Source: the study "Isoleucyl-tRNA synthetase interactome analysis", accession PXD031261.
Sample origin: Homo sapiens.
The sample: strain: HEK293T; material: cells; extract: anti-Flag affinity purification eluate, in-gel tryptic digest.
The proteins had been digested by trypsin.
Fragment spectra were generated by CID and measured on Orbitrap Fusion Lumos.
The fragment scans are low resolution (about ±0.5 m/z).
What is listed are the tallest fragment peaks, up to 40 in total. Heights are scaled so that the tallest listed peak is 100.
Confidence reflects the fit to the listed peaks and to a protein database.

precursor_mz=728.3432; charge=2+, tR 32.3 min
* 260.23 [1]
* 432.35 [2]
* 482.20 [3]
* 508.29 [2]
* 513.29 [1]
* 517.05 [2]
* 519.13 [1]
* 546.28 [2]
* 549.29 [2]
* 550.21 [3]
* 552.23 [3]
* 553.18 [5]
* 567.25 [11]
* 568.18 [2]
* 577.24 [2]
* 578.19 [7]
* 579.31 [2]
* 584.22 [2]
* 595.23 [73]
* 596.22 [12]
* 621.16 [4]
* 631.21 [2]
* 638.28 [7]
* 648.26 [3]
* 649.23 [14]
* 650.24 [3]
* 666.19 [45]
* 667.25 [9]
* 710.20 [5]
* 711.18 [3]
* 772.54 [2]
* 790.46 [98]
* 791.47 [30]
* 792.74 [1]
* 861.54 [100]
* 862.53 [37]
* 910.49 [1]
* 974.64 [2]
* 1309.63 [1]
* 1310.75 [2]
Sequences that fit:
1) SC(triox)ENLAPFNTALK | 85%
Modifications: trioxidation on C2
Theoretical neutral mass: 1454.6711 Da
Protein match: Aminoacyl tRNA synthase complex-interacting multifunctional protein 2 (AIMP2, Q13155)
Residues: 305-317
Species: Homo sapiens
Stretches of unproven order: S1-N4, P7-F8, T10-A11
Explained peaks:
  260.23 y(2)
  432.35 y(4)
  482.20 b(4)
  546.28 y(5)
  567.25 a(5)
  577.24 b(5)-H2O
  578.19 b(5)-NH3
  579.31 b(5)-NH3 isotope
  595.23 b(5)
  596.22 b(5) isotope
  638.28 a(6)
  648.26 b(6)-H2O
  649.23 b(6)-NH3
  650.24 b(6)-NH3 isotope
  666.19 b(6)
  667.25 b(6) isotope
  790.46 y(7)
  791.47 y(7) isotope
  861.54 y(8)
  862.53 y(8) isotope
  910.49 b(8)
  974.64 y(9)
  1309.63 b(12)